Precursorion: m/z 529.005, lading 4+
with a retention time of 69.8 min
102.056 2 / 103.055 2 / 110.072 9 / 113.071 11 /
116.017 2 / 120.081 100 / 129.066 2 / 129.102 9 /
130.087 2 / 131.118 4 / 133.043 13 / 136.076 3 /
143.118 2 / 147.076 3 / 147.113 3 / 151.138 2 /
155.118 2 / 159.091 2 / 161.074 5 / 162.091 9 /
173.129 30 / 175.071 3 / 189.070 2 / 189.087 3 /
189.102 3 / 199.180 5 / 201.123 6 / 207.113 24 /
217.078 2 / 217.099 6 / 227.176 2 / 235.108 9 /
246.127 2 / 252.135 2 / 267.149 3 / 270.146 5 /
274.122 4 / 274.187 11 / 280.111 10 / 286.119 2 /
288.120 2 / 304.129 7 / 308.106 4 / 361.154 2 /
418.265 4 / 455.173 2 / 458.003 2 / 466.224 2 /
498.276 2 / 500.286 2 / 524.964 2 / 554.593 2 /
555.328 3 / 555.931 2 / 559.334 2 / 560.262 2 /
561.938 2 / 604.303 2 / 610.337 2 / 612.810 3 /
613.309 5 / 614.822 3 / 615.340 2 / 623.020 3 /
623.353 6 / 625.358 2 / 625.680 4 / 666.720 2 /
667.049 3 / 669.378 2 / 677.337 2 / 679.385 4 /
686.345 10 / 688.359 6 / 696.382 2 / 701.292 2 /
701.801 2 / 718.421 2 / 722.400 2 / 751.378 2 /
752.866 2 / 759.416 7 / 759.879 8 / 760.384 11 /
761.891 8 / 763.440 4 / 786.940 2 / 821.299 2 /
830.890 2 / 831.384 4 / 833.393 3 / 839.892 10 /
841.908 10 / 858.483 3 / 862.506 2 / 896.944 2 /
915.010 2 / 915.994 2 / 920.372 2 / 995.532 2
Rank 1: FSSLC(cam)FFNDHVGFHGTIK (confidence 0.99)
Elemental formula: C98H137N25O26S
Bonds covered: 11 of 17
Taxon: Homo sapiens
Order taken from the database: F1-S2, S3-L4, N8-D9, G12-F13, G15-I17
Assigned peaks:
immonium H: 110.072
immonium F: 120.081
y1-H2O+: 129.102
y1-NH3+: 130.087
immonium C(cam): 133.043
internal SS-CO: 147.076
y1+: 147.113
internal SS: 175.071
y4-NH3++: 201.123
a2+: 207.113
b2-H2O+: 217.099
b2+: 235.108
internal LC(cam)-CO: 246.127
internal LC(cam): 274.122
internal C(cam)F-CO: 280.111
b3-H2O+: 304.129
internal C(cam)F: 308.106
internal SLC(cam): 361.154
y4+: 418.265
internal C(cam)FF: 455.173
y9++: 498.276
y5+: 555.328
y14+++: 560.262
y11++: 612.810
y11++ 13C: 613.309
y12-H2O++: 677.337
y12++: 686.345
y7+: 759.416
y13++: 759.879
y13++ 13C: 760.384
y14-H2O++: 830.890
y14-NH3++: 831.384
y14++: 839.892
y8+: 858.483

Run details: The sample was sourced from Homo sapiens. Sample conditions: strain: Jurkat; extract: K-GG peptide immunoprecipitation; method: SILAC triple labelling (light/medium/heavy), basic reversed-phase fractionation; fraction: basic reversed-phase fraction 6. Proteins were digested with trypsin. Fragmentation: HCD.